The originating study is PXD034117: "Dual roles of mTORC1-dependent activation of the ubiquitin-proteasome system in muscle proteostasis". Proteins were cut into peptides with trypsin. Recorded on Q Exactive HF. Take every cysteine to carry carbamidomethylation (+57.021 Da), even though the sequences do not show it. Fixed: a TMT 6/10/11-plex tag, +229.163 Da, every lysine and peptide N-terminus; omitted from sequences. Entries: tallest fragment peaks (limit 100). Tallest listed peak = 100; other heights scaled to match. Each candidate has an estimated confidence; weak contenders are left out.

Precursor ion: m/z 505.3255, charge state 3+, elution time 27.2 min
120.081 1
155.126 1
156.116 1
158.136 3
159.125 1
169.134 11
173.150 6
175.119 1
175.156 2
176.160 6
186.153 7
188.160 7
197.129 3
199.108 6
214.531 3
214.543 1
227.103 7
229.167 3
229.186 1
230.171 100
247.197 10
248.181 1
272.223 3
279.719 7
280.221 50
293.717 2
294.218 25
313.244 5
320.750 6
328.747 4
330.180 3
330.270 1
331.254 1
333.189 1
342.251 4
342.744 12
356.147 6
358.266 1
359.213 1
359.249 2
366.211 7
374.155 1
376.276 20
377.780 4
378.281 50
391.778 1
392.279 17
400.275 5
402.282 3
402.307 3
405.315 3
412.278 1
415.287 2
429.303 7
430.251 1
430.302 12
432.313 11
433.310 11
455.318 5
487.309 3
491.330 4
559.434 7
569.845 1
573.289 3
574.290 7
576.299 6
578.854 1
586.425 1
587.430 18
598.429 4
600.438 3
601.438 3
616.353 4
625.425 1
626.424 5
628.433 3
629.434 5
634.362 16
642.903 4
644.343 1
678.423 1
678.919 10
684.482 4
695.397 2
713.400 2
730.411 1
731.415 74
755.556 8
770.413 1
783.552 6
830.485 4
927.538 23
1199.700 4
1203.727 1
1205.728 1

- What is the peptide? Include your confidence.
  1. KPVPEEK, 0.99

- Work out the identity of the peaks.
  230.171 -> tag ion, 294.218 -> b1++, 342.744 -> b2++, 356.147 -> int(PEE), 358.266 -> y1-H2O, 359.249 -> y1-NH3, 366.211 -> y4++, 376.276 -> y1, 392.279 -> b3++, 487.309 -> y2-H2O, 559.434 -> a1, 569.845 -> b6++, 587.430 -> b1, 616.353 -> y3-H2O, 634.362 -> y3, 684.482 -> b2, 713.400 -> y4-H2O, 731.415 -> y4, 755.556 -> a3, 783.552 -> b3, 830.485 -> y5, 927.538 -> y6

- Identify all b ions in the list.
  b1, b2, b3 and b6.